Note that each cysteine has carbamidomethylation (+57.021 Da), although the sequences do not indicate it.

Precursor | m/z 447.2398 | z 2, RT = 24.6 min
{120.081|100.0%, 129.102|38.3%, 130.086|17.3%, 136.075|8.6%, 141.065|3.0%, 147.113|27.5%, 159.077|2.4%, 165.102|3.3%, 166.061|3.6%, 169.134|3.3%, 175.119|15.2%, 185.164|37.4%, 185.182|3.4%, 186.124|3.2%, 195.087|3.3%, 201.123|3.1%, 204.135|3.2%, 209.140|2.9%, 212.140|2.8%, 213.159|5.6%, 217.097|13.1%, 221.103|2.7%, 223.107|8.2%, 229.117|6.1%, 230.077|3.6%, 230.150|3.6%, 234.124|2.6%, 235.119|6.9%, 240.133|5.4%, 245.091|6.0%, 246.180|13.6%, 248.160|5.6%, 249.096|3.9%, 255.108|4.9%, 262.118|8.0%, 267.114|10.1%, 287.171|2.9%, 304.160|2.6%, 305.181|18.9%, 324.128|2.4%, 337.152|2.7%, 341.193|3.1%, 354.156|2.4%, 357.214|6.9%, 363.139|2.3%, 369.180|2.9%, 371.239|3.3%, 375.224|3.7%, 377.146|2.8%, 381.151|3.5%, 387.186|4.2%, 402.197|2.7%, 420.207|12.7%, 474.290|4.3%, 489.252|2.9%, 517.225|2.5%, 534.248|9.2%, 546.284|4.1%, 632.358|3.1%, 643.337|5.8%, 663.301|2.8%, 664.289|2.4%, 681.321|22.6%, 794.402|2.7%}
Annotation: 147.113 y1, 248.160 y2, 305.181 y3, 420.207 y4, 534.248 y5, 681.321 y6, 794.402 y7, 213.159 b2, 129.102 y1-H2O, 130.086 y1-NH3, 230.150 y2-H2O, 287.171 y3-H2O, 402.197 y4-H2O, 517.225 y5-NH3, 663.301 y6-H2O, 664.289 y6-NH3, 185.164 a2, 141.065 int(GT-H2O), 159.077 int(GT), 230.077 int(ND), 234.124 int(FN-CO), 262.118 int(FN), 377.146 int(FND), 120.081 F immonium
Assignment: VIFNDGTK [0.99]
Chemical formula: C40H64N10O13
Calculated monoisotopic mass: 892.4654 Da
Precursor error: -0.4 ppm
Bonds covered: 7 of 7
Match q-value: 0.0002
Protein: Flagellin (fliC1, B4EYK5)
Residues: 225-232
Order not fixed by the main ion series: none

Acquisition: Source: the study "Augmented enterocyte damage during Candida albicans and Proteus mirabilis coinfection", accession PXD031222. Organisms in this study: Candida albicans and Proteus mirabilis HI4320. The sample: strain: HI4320; medium: KBM cell culture medium; treatment: none (unconditioned medium); time: 5 h. enzyme=trypsin. Mass spectrometer used: Q Exactive HF.